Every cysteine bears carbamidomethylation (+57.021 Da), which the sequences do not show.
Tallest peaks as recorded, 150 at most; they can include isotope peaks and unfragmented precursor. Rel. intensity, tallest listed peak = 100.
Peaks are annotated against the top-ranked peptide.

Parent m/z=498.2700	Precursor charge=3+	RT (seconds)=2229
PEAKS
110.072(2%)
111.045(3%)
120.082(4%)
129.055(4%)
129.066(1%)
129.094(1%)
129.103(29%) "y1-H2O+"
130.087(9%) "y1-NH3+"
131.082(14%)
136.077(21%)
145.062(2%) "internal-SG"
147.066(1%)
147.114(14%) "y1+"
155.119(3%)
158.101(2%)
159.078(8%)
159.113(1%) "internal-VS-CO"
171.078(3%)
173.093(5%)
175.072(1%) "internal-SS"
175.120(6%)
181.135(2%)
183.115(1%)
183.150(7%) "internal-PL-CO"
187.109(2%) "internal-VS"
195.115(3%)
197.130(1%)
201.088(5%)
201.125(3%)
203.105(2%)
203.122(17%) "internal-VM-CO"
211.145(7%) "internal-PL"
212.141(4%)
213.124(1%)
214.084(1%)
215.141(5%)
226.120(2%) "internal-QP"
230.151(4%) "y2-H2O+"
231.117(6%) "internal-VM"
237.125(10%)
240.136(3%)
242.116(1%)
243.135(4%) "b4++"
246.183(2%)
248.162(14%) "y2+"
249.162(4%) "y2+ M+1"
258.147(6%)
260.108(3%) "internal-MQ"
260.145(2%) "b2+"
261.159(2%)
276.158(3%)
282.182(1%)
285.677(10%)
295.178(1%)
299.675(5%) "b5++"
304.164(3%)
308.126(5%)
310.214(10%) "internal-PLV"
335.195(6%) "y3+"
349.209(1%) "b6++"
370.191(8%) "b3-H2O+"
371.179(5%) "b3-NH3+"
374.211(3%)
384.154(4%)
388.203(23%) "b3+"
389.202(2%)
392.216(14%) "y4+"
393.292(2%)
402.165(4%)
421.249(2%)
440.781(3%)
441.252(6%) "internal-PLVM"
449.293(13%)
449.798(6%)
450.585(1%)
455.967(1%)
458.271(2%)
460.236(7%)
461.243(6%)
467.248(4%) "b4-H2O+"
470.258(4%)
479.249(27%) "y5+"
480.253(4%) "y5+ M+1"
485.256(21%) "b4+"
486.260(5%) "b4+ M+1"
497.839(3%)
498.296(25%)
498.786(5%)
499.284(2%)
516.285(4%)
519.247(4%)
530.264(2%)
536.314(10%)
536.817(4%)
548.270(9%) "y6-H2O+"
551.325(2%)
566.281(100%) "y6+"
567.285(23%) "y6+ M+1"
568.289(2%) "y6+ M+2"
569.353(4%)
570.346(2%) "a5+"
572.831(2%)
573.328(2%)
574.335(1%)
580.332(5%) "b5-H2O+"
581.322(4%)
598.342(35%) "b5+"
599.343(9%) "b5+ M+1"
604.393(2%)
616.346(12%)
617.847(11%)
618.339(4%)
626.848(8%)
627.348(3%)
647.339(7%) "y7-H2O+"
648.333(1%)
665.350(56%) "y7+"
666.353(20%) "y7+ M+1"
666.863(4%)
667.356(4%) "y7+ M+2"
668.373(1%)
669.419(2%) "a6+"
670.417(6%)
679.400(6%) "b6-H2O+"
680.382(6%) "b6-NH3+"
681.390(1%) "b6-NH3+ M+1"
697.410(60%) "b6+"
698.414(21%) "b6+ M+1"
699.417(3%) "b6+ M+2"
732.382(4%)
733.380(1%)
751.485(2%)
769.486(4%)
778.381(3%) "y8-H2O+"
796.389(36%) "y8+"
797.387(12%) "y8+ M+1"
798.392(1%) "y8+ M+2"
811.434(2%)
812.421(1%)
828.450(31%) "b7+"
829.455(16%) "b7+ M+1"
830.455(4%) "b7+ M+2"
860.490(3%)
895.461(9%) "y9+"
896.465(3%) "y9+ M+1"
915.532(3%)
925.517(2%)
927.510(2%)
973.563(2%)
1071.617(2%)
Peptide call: KMQPLVMVSSGSTK
Estimated confidence: 99%
Mods: none
Elemental formula: C63H113N17O20S2
Precursor mass error: +6.2 ppm
Intensity explained: 67%
Backbone bonds with an ion: 12 of 13
Measured neutral mass: 1491.788 Da
Residues the ladder does not order: K1-M2

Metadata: The material is from Homo sapiens. Fragmentation = HCD.